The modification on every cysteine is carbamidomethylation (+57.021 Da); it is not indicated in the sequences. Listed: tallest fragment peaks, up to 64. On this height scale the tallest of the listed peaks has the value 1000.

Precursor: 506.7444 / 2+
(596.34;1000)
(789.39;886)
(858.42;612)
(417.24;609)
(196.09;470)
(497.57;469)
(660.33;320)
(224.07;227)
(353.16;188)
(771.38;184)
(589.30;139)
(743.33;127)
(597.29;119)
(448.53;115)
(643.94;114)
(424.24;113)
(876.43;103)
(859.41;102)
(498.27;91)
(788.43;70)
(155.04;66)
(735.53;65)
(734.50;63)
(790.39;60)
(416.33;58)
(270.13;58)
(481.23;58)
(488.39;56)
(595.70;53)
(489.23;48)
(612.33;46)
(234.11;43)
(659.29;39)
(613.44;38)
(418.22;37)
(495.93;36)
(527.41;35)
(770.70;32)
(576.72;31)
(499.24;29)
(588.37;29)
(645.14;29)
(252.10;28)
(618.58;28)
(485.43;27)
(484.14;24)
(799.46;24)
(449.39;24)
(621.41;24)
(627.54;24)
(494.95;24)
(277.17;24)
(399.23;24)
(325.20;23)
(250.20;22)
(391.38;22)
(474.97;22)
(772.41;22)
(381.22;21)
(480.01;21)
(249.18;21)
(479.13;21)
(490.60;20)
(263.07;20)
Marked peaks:
| m/z | ion |
|---|---|
| 270.13 | y2 |
| 399.23 | y3-H2O |
| 417.24 | y3 |
| 418.22 | y3 13C |
| 481.23 | b4 |
| 497.57 | p-H2O++ |
| 596.34 | b5 |
| 597.29 | b5 13C |
| 743.33 | b6 |
| 858.42 | b7 |
| 859.41 | b7 13C |
What it could be: {"ANR[Label:13C(6)15N(4)]EDFDK[Label:13C(6)15N(2)]": "95%"}
Molecular formula: C29[13C]12H63N7[15N]6O16 | Calculated monoisotopic mass: 1011.4740 Da | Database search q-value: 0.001 | Protein match: von Willebrand binding protein (vwb, E2FYX5) | Protein positions: 136-143 | Taxon: Staphylococcus aureus | Stretches of unproven order: A1-E4

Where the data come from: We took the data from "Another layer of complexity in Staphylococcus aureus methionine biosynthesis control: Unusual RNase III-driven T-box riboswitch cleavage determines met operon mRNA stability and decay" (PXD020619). Sampled organism(s): Staphylococcus aureus subsp. aureus str. Newman. Proteins were cut into peptides with trypsin. How were the ions fragmented? By CID. Fragment m/z values are accurate only to about 0.5.